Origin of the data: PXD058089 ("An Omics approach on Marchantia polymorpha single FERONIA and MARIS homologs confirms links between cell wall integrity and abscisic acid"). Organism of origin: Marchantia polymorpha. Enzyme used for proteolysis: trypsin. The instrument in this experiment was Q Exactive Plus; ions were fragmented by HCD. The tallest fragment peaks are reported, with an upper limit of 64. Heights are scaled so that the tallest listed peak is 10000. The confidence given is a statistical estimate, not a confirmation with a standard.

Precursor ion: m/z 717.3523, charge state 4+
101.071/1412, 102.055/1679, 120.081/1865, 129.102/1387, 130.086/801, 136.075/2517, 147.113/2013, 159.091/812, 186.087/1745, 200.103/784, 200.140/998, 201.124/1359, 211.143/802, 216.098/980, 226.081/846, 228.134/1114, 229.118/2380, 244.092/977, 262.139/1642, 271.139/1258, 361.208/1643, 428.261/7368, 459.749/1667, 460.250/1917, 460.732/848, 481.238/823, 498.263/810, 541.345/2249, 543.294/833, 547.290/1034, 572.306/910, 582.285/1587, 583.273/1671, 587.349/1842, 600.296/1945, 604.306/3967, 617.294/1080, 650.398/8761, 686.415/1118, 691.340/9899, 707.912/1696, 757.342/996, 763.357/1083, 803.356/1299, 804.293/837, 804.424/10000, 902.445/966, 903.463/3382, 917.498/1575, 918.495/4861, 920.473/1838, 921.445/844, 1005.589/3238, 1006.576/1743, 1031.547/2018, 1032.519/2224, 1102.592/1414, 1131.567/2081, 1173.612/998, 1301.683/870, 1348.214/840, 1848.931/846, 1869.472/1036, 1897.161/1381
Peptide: LDTNGVYGSTQSENVGAAANILSGWVDK
Chance of being right: 0.99
Also possible: none close
Mods: none; Elemental formula: C123H192N34O45; Calculated mass: 2865.3781 Da; Precursor mass error: +0.7 ppm; Share of listed intensity explained: 53%; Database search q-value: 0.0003; Precursor neutral mass: 2865.380 Da; Order not shown by the fragments: L1-D2, T3-V6, G8-V15, G16-A17
Peak assignments:
m/z 804.424: y(7)
m/z 691.340: y(6)
m/z 604.306: y(5)
m/z 136.075: Imm-Y
m/z 229.118: b(2)
m/z 1031.547: y(9)
m/z 147.113: y(1)
m/z 600.296: b(6)
m/z 186.087: AN internal
m/z 102.055: Imm-E
m/z 583.273: b(6)-NH3
m/z 361.208: y(3)
m/z 262.139: y(2)
m/z 582.285: b(6)-H2O
m/z 917.498: y(8)
m/z 1102.592: y(10)
m/z 101.071: Imm-Q
m/z 129.102: y(1)-H2O
m/z 201.124: a(2)
m/z 803.356: b(8)-NH3
m/z 271.139: NGV internal
m/z 228.134: NI internal
m/z 763.357: b(7)
m/z 547.290: y(4)
m/z 200.140: NI-CO internal
m/z 1173.612: y(11)
m/z 216.098: TN internal
m/z 244.092: EN internal
m/z 572.306: a(6)
m/z 1301.683: y(13)
m/z 226.081: EN-H2O internal
m/z 921.445: y(18)-NH3(2+)
m/z 159.091: Imm-W
m/z 130.086: y(1)-NH3
m/z 200.103: GAA internal